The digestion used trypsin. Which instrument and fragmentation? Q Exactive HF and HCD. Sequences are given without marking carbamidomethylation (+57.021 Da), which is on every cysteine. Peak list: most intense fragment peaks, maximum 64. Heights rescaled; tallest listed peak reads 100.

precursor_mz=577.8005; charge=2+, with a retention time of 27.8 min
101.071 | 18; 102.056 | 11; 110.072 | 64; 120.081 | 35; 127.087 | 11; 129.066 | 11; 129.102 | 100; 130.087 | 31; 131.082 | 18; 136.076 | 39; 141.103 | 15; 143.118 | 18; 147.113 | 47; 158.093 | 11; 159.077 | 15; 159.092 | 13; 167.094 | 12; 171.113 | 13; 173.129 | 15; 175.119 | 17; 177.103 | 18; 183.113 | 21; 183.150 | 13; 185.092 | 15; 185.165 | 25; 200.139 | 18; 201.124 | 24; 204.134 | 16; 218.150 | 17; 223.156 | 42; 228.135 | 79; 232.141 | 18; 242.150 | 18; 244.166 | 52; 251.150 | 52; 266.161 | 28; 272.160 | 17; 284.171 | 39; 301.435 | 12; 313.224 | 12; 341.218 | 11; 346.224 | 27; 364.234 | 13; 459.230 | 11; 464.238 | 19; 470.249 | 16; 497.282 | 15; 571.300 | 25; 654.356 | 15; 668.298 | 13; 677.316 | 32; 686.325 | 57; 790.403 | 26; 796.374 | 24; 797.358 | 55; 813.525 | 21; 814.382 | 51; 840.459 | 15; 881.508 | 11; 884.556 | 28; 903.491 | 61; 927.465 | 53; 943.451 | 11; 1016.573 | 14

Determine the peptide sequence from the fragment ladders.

The neutral mass of the precursor (m/z 577.8005, 2+) is 1153.586 Da.

y series | from C-terminus | start H2O + H+ (19.018):
y1 147.113: +128.095 = K
y2 284.171: +137.058 = H
y3 470.249: +186.078 = W
y4 571.300: +101.051 = T
y5 686.325: +115.025 = D
y6 814.382: +128.057 = Q
y7 927.465: +113.083 = L/I
End of the y ladder to MH+: 227.13 = a gap, perhaps A + R, or L/I + N, or Q + V

b series read N-terminus first; origin at a proton (1.007):
b(n) 129.066: +128.059 = a gap, perhaps Q, or A + G
b(n) 228.135: +99.069 = V
b(n) 341.218: +113.083 = L/I

The steps fix [128.059]VLQDTWHK, where a mass stands for residues that they leave open. Leu and Ile weigh the same, so both are written L.

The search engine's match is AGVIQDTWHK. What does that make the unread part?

AG accounts for the 128.059 gap (calc. 128.059).
Whole peptide: calculated 1153.588 Da, measured 1153.586.

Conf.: very strong
Matched peaks:
101.07 → a2
110.07 → immonium H
129.07 → b2
129.10 → y1-H2O
130.09 → y1-NH3
147.11 → y1
159.09 → immonium W
200.14 → a3
228.14 → b3
266.16 → y2-H2O
284.17 → y2
313.22 → a4
341.22 → b4
464.24 → y7²⁺
470.25 → y3
571.30 → y4
686.33 → y5
796.37 → y6-H2O
797.36 → y6-NH3
814.38 → y6
927.47 → y7